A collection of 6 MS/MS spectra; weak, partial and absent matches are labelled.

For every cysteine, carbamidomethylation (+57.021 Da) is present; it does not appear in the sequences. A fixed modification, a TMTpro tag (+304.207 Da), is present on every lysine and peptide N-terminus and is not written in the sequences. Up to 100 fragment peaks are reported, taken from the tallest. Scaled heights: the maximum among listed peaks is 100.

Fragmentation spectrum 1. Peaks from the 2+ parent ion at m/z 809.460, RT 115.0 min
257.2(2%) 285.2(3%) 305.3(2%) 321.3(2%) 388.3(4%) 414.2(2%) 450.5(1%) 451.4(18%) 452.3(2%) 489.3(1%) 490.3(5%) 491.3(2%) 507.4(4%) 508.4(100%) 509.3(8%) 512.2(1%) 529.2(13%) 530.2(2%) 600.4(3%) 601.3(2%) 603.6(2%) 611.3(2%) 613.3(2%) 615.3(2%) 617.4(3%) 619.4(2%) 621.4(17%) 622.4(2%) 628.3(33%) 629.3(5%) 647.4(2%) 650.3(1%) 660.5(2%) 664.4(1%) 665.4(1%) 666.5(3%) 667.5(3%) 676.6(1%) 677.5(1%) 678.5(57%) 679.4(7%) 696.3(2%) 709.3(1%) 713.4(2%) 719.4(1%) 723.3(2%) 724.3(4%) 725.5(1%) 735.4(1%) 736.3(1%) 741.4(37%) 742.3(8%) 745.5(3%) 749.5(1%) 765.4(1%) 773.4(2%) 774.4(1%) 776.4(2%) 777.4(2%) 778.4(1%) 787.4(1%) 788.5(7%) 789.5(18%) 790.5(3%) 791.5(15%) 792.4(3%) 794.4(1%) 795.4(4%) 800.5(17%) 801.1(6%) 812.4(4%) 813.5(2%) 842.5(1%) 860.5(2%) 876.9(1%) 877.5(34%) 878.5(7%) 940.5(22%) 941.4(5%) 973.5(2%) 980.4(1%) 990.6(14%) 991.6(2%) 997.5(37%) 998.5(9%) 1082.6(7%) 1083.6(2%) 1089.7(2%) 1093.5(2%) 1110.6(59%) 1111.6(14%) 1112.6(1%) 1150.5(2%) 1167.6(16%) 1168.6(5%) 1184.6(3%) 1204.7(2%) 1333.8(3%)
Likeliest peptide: no confident match

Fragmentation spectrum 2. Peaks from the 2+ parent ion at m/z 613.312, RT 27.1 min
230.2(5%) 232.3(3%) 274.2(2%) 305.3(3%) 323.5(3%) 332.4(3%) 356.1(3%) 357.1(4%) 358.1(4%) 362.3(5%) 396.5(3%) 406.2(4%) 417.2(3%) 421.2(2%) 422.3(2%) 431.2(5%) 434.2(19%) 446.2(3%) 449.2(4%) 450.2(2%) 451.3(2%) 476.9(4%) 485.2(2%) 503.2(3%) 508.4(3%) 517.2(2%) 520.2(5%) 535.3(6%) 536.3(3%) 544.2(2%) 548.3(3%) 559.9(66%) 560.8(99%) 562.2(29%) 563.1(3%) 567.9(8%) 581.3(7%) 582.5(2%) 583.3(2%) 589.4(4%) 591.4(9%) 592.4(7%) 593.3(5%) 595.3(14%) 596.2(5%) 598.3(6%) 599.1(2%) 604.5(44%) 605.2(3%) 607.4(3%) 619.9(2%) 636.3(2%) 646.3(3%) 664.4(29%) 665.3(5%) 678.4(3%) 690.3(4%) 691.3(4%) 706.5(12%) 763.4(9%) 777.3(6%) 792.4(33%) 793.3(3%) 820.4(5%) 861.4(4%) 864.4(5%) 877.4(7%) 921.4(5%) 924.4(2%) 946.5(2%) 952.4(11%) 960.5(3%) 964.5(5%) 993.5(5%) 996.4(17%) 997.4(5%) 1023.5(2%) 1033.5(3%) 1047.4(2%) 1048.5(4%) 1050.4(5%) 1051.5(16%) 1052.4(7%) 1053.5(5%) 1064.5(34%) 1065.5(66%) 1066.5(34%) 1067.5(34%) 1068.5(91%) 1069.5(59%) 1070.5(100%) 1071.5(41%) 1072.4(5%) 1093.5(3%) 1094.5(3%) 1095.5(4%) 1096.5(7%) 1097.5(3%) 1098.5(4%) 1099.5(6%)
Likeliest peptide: ETEQCVR
Confidence: very likely, 85%
Runners-up: something unlisted (long shot, 15%)
Peak annotations:
mz,ion
274.2,y2
406.2,a1
417.2,y3-17
434.2,y3 or b1
517.2,b2-18
535.3,b2
562.2,y4
563.1,y4+i
604.5,precursor-18(2+)
636.3,a3
646.3,b3-18
664.4,b3
665.3,b3+i
792.4,y6 or b4
952.4,b5
1033.5,b6-18
1051.5,b6
1052.4,b6+i

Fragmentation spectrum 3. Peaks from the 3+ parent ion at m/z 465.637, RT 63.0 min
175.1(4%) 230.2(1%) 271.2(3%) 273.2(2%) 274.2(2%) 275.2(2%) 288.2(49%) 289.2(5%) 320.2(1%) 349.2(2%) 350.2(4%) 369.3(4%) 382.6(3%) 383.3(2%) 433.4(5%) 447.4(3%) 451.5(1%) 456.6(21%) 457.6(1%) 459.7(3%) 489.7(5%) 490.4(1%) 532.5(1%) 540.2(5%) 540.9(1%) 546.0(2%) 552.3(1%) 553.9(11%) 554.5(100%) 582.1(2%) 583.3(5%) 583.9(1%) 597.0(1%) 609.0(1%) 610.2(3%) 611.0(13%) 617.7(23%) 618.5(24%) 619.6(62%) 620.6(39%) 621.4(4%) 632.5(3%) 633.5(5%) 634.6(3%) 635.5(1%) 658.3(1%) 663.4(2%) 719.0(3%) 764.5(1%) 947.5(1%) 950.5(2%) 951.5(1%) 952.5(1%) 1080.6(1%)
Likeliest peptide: unknown

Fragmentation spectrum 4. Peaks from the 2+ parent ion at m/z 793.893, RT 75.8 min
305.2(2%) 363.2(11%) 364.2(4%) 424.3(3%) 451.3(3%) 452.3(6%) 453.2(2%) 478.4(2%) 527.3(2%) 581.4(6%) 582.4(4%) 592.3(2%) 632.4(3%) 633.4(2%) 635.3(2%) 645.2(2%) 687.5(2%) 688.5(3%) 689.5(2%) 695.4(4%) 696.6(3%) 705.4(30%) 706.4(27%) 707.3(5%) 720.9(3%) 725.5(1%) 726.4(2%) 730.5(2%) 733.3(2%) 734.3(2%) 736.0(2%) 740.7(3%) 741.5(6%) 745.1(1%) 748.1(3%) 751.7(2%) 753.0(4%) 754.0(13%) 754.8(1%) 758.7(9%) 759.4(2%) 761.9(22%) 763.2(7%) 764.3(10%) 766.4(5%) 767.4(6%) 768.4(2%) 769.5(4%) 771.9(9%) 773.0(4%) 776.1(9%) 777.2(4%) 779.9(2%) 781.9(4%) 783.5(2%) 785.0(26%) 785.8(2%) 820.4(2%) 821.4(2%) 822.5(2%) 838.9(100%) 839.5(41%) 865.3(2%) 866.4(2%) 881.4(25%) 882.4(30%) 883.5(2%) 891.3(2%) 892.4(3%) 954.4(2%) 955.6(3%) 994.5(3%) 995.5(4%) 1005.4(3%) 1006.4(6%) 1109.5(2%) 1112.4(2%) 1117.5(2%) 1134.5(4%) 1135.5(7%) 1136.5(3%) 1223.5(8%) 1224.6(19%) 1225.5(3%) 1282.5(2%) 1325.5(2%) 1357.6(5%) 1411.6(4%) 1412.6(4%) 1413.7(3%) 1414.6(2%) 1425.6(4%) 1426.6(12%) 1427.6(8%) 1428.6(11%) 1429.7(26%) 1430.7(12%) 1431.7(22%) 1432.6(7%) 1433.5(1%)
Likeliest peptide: no peptide assigned

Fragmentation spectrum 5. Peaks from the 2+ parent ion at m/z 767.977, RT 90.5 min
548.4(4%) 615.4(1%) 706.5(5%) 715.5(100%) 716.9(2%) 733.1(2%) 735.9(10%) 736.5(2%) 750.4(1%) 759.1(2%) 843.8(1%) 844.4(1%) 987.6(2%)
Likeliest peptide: GSPNLTLPK
Confidence: long shot, 30%
Runners-up: something unlisted (likely, 70%)
Peak annotations:
mz,ion
548.4,y2
759.1,precursor-18(2+)
987.6,b7

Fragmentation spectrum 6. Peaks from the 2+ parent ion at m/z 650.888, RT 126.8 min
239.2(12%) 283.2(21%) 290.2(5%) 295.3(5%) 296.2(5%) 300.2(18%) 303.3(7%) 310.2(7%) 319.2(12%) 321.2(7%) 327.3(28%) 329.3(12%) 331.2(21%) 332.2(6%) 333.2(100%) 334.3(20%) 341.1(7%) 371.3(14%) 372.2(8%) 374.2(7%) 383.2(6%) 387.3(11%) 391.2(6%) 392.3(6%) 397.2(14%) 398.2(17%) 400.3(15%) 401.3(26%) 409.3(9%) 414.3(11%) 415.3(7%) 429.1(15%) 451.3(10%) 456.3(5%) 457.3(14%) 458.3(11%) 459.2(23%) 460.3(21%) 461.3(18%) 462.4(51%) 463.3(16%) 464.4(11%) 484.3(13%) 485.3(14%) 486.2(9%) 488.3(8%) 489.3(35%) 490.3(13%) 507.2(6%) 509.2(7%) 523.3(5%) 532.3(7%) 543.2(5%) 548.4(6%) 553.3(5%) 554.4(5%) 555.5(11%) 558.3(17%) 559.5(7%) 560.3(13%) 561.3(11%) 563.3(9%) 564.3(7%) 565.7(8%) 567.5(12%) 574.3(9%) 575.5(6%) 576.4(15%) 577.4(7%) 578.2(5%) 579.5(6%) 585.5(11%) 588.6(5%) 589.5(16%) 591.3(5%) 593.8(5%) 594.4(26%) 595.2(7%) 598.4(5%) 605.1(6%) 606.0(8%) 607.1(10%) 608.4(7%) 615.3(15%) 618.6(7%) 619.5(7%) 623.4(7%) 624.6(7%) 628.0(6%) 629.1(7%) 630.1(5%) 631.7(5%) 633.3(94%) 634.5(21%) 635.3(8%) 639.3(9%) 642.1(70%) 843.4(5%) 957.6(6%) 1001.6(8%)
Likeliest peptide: no peptide assigned

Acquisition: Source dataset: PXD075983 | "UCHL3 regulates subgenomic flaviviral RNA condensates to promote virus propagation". Species: Homo sapiens. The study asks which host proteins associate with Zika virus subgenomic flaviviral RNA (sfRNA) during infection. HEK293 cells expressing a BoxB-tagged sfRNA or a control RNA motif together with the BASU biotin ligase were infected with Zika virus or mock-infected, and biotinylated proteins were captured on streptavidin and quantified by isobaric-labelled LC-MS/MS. Recorded for this sample: strain: HEK293; material: streptavidin pulldown of cell lysate; extract: biotinylated proteins (BASU proximity labelling, streptavidin enrichment); mixed conditions: ZIKV sfRNA-BoxB or control RNA motif, Zika virus or mock infection. The proteins underwent trypsin digestion. The instrument was Q Exactive HF, and the fragmentation method was CID. Low-resolution MS/MS; allow 0.5 m/z on fragment masses.